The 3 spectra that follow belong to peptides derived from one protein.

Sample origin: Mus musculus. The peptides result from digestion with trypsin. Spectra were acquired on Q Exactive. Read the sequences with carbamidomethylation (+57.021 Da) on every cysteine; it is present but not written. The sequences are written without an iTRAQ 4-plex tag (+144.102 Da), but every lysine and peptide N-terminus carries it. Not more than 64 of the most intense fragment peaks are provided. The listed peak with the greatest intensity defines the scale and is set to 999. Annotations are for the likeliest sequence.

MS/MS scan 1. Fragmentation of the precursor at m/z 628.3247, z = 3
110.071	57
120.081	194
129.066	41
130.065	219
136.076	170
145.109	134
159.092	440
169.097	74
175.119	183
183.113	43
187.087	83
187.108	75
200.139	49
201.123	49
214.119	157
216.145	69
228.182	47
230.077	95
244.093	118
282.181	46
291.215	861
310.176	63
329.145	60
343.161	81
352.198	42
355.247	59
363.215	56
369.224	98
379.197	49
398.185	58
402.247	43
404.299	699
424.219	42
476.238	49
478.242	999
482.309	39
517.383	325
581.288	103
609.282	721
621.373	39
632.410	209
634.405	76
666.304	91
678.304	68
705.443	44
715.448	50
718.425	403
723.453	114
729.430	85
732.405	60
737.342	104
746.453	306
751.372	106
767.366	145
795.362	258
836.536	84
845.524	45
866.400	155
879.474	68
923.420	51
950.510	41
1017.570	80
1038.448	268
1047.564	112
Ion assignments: 291.215 = y1+; 404.299 = y2+; 517.383 = y3+; 632.410 = y4+; 746.453 = y5+; 845.524 = y6+; 1017.570 = y8+; 216.145 = b1+; 363.215 = b2+; 478.242 = b3+; 609.282 = b4+; 795.362 = b5+; 866.400 = b6+; 923.420 = b7+; 1038.448 = b8+; 729.430 = y5-NH3+; 581.288 = a4+; 767.366 = a5+; 129.066 = int(AG); 214.119 = int(VN); 230.077 = int(ND); 244.093 = int(AGD); 329.145 = int(DVN); 343.161 = int(NDL); 120.081 = imm(F); 159.092 = imm(W); 145.109 = intact tag
First choice: AFDMWAGDVNDLLK, very strong

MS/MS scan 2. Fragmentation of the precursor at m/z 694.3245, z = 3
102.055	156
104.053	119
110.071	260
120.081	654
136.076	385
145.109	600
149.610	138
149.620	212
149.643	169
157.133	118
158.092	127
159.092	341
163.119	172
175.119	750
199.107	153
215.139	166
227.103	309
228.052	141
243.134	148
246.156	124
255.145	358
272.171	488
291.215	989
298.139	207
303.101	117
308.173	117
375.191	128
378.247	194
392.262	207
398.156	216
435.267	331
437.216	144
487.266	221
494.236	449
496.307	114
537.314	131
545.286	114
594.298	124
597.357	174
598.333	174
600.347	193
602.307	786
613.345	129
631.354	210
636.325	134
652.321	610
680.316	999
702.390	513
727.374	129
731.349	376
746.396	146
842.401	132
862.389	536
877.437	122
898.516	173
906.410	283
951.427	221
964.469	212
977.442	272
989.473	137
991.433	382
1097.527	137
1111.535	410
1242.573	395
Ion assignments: 175.119 = y1+; 272.171 = y2+; 545.286 = y4+; 602.307 = y5+; 731.349 = y6+; 862.389 = y7+; 991.433 = y8+; 308.173 = b1+; 437.216 = b2+; 494.236 = b3+; 680.316 = b4+; 906.410 = b6+; 977.442 = b7+; 158.092 = y1-NH3+; 255.145 = y2-NH3+; 652.321 = a4+; 298.139 = int(PEA); 102.055 = imm(E); 104.053 = imm(M); 136.076 = imm(Y); 159.092 = imm(W); 145.109 = intact tag
First choice: YEGWPEALEMEGCIPR, very strong

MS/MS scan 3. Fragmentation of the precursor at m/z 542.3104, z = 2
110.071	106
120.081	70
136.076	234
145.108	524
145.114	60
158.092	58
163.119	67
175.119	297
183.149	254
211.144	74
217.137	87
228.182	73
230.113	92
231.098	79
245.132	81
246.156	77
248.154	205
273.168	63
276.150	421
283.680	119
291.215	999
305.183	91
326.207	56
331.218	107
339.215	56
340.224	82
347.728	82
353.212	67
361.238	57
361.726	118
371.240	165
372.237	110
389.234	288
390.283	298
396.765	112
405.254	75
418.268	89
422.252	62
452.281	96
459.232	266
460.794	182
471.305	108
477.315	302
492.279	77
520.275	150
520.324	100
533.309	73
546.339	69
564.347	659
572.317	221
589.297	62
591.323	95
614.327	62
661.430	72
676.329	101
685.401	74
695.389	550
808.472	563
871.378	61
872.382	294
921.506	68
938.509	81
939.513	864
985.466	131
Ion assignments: 291.215 = y1+; 390.283 = y2+; 477.315 = y3+; 564.347 = y4+; 695.389 = y5+; 808.472 = y6+; 276.150 = b1+; 389.234 = b2+; 520.275 = b3+; 546.339 = y4-H2O+; 589.297 = b4-H2O+; 676.329 = b5-H2O+; 248.154 = a1+; 361.238 = a2+; 492.279 = a3+; 533.309 = parent-H2O++; 217.137 = int(LM-CO); 245.132 = int(LM); 145.108 = intact tag
First choice: MLMSSVK, very strong

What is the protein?
Protein FAM3A (Fam3a, Q9D8T0).

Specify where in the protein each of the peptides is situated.
MLMSSVK (92-98), AFDMWAGDVNDLLK (122-135), YEGWPEALEMEGCIPR (210-225).

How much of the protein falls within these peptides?
In residues: 37 of 230, or 16%.